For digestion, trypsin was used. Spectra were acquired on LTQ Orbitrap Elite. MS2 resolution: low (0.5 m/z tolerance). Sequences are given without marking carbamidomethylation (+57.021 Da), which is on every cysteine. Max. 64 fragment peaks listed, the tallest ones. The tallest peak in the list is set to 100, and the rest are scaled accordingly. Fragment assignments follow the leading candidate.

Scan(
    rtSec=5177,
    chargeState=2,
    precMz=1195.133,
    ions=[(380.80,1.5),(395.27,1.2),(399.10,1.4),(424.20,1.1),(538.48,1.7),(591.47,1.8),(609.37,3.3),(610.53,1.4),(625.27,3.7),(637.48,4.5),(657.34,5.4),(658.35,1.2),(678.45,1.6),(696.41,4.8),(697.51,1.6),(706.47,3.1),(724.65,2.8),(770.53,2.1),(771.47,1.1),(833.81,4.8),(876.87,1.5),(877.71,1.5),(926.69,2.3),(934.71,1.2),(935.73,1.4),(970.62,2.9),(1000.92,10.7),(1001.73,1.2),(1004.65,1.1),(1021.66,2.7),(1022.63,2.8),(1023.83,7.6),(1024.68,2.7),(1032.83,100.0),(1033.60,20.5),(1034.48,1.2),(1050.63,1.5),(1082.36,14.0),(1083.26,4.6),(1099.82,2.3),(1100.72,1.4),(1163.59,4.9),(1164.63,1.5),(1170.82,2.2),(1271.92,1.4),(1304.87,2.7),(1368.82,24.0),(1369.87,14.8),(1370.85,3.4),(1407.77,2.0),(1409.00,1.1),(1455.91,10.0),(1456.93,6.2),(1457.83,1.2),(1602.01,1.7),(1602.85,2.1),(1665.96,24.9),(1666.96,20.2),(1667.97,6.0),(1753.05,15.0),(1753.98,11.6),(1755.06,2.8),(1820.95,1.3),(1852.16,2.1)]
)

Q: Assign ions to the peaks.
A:
1032.83	y19++
1665.96	y15
1368.82	y12
1666.96	y15 iso1
1753.05	y16
1369.87	y12 iso1
1082.36	y20++
1753.98	y16 iso1
1455.91	y13
1456.93	y13 iso1
657.34	y5
833.81	y15++
696.41	a7
637.48	b6
609.37	a6
706.47	b7-H2O
970.62	y8
724.65	b7
1021.66	b10
1099.82	y9
926.69	y17++
1170.82	y10
770.53	y6
1852.16	y17
1602.01	b16-H2O
538.48	b5
934.71	b9
658.35	y5 iso1
771.47	y6 iso1

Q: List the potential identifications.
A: LLVPDVSPLSPTAESLLSM[Oxidation]FEK - 0.99

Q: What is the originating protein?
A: Uncharacterized protein (Tb11.47.0024, Q387C7), residues 148 to 169.